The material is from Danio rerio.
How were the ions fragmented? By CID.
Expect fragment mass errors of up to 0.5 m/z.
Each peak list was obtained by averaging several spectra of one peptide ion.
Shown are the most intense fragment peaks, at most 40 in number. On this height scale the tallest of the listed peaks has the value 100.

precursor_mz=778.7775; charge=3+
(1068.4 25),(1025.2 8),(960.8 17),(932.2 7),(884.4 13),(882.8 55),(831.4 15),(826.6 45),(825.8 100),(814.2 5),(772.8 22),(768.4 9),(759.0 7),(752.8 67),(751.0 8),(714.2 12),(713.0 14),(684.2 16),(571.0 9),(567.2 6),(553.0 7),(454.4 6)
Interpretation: VVSEGVLFPLQRPNVELNPVK
Confidence in the match: 90%
Mods: none
Fragment assignments: [(571.0, "b6"), (684.2, "b7"), (713.0, "y19^3+"), (752.8, "y13^2+"), (772.8, "prec-18^3+"), (825.8, "y14^2+"), (831.4, "b8"), (882.8, "b16^2+ or y15^2+"), (932.2, "y16^2+"), (960.8, "y17^2+"), (1025.2, "y18^2+"), (1068.4, "y19^2+")]